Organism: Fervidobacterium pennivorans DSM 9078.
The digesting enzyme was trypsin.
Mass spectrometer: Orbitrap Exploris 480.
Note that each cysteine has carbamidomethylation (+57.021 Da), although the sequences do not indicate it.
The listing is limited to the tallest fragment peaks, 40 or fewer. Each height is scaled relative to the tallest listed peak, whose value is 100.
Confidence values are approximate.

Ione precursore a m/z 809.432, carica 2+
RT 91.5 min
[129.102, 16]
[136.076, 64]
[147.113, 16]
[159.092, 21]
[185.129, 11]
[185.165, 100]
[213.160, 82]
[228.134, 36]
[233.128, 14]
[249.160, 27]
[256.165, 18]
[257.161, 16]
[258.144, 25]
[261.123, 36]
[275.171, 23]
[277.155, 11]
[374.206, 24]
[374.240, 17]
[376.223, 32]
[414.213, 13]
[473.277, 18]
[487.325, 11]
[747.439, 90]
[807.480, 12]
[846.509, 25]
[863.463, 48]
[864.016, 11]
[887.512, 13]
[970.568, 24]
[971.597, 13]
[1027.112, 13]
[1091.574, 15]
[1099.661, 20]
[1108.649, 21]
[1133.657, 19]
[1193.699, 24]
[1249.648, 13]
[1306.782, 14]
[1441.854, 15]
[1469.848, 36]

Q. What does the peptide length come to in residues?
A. It has 14 residues.

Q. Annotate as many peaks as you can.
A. 136.076 imm(Y), 863.463 y8, 228.134 b2, 258.144 y2-NH3, 374.206 int. IPY, 275.171 y2, 159.092 imm(W), 374.240 y3, 257.161 y2-H2O, 129.102 y1-H2O, 147.113 y1, 1091.574 y10, 414.213 b3

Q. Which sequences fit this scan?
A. INWLDIPYASAVQK (99%)
Apparently also in the isolation window: IVYINVIRQPVSSIVPYIVQK/3 at m/z 810.15, with 213.160 b2, 376.223 b3, 487.325 y4, 747.439 y6, 846.509 y7, 1099.661 b9, 1133.657 y10, 1469.848 b13